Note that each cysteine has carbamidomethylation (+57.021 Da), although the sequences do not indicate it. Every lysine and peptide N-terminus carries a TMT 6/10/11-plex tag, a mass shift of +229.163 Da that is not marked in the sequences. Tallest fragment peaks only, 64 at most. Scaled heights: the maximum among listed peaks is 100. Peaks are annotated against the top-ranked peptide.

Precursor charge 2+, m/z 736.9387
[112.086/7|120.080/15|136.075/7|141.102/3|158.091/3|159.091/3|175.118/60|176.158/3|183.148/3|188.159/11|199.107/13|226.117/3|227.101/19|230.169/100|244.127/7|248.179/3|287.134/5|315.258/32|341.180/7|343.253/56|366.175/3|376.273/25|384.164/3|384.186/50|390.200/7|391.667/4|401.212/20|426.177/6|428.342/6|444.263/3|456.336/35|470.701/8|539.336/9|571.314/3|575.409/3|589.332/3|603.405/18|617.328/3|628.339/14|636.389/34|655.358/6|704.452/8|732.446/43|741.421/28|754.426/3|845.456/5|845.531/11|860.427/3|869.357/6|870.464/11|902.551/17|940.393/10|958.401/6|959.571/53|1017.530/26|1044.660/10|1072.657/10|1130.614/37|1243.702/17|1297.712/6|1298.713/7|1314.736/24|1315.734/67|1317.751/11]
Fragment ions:
y1 +R 175.118
y3 +PE 401.212
y5 +GI 571.314
y6 +G 628.339
y7 +L 741.421
y8 +E 870.464
y9 +F 1017.530
y10 +L 1130.614
b1 +L 343.253
b2 +L 456.336
b3 +F 603.405
b4 +E 732.446
b5 +L 845.531
b6 +G 902.551
b7 +G 959.571
b8 +I 1072.657
y1-NH3 158.091
y2-NH3 287.134
y3-NH3 384.186
a1 315.258
a2 428.342
a3 575.409
a4 704.452
a8 1044.660
internal-PE-CO 199.107
internal-PE 227.101
internal-LFE 390.200
imm R-NH3 112.086
imm F 120.080
tag ion 230.169
Best candidate: LLFELGGIPER, secure
Monoisotopic mass: 1471.8602 Da
Precursor error: +1.8 ppm
Measured neutral mass: 1471.863 Da
Order not fixed by the main ion series: P9-E10

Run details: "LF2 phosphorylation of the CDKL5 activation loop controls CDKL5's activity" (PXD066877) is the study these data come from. Sample species: Chlamydomonas reinhardtii. Sample conditions: method: TMT 6-plex, Q Exactive Plus. Enzymatic digestion was performed using trypsin. The technique used to fragment the peptides was HCD.